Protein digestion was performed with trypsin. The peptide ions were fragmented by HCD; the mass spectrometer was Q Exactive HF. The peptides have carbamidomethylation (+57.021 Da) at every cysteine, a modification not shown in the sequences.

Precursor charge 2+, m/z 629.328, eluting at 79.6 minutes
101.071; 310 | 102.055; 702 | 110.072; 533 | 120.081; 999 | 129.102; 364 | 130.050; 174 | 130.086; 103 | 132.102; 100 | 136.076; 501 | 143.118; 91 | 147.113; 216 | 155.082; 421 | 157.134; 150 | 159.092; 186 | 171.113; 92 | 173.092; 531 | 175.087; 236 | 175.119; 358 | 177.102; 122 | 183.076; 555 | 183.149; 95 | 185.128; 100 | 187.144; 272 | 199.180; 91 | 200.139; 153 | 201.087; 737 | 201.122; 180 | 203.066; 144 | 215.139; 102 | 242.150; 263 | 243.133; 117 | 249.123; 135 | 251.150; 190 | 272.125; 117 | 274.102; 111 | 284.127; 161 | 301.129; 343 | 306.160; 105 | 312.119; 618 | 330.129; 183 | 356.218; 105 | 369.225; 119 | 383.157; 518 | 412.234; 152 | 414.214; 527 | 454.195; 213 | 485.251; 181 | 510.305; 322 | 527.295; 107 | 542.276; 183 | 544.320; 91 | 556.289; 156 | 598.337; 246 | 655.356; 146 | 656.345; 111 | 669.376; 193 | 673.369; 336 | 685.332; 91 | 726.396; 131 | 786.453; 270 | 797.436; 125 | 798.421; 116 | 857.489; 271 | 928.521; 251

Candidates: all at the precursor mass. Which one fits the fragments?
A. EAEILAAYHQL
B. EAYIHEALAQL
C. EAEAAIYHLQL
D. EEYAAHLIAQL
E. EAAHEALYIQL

Chosen: C (EAEAAIYHLQL).

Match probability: 99%
Peak annotations: 201.087: b2; 102.055: a1; 312.119: b3-18; 183.076: b2-18; 110.072: Imm-H; 173.092: a2; 414.214: IYH internal; 383.157: b4-18; 136.076: Imm-Y; 301.129: YH internal; 673.369: y5; 510.305: y4; 101.071: Imm-Q; 857.489: y7; 786.453: y6; 242.150: y2-18; 928.521: y8; 454.195: b5-18; 251.150: HL internal; 330.129: b3; 542.276: YHLQ internal; 485.251: AIYH internal; 556.289: y10-17^2; 157.134: AI-28 internal; 243.133: y2-17; 272.125: AEA internal; 656.345: y5-17; 527.295: IYHL internal; 356.218: y3-17; 185.128: AI internal; 132.102: y1